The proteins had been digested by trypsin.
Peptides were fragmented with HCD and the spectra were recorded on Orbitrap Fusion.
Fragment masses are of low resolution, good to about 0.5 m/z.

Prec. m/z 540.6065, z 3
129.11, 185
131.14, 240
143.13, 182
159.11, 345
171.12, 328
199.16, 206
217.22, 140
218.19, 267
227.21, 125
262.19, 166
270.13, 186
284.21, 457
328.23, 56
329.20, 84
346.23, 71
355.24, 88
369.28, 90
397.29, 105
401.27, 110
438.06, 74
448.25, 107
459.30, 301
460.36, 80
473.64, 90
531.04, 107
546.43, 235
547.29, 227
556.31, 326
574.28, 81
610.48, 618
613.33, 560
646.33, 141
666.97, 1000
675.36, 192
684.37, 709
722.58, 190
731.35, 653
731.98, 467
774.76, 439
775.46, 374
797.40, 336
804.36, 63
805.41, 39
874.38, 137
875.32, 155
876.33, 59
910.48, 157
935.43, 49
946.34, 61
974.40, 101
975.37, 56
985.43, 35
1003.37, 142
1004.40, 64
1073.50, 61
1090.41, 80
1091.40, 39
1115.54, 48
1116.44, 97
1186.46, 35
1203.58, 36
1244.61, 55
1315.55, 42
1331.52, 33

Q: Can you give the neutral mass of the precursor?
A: Evaluating 3 × (m/z − 1.00728) gives 1618.798 Da.

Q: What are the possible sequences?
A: ASELQRMETDLQAK, 99%

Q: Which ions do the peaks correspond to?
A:
ion	m/z
y(2)	218.19
y(3)	346.23
y(4)	459.30
y(5)	574.28
y(6)	675.36
y(7)	804.36
y(8)	935.43
y(9)^2+	546.43
y(10)^2+	610.48
y(11)^2+	666.97
y(12)^2+	731.35
y(13)^2+	774.76
b(2)	159.11
b(4)	401.27
b(8)^2+	473.64
y(1)-H2O	129.11
y(3)-H2O	328.23
y(3)-NH3	329.20
y(9)-H2O	1073.50
y(12)-H2O^2+	722.58
b(3)-H2O	270.13
a(2)	131.14
y(4) isotope	460.36
y(7) isotope	805.41

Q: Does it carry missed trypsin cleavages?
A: 1 altogether: after R6.